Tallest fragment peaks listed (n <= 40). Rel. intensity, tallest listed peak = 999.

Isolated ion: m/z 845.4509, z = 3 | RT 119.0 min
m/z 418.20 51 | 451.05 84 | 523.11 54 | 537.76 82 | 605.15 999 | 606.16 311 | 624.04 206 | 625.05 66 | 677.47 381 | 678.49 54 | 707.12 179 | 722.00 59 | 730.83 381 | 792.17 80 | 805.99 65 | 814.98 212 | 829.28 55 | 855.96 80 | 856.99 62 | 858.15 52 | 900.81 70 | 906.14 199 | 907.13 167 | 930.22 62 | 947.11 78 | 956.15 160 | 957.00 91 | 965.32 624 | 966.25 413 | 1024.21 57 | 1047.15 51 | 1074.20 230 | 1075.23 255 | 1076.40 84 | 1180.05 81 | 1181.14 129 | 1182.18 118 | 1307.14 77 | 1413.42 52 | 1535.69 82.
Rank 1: [+304.2071]-FATPANPAPQLSEN[+0.9840]GEPGK[+304.2071]
Certainty: moderate, 75%
Alternative assignments: [+304.2071]-FATPANPAPQ[+0.9840]LSENGEPGK[+304.2071] - very low, 5%; something unlisted - very low, 20%
These differ only in where the modification sits.
Identified fragments (top candidate): 451.05 y1; 523.11 b2; 537.76 b8(2+); 605.15 y3; 606.16 y3 isotope; 624.04 b3; 625.05 b3 isotope; 707.12 b11(2+); 730.83 y11(2+); 792.17 b5; 814.98 y13(2+) or b13(2+); 900.81 b15(2+); 906.14 y6 or b6; 956.15 y16(2+) or b16-H2O(2+); 965.32 b16(2+); 1074.20 b8

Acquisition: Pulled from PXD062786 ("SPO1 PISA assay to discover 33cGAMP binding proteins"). The sample is from Bacillus phage SPO1. Sample details: material: phage-infected cell lysate; extract: soluble protein after heat treatment (PISA); multiplexed conditions: buffer control, 3′3′-cGAMP 200 µM, 3′3′-cGG 200 µM; heat gradient 48–58 °C. Peptides were generated by digestion with trypsin. Acquisition details: instrument Orbitrap Eclipse, fragmentation CID. The fragment scans are low resolution (about ±0.5 m/z).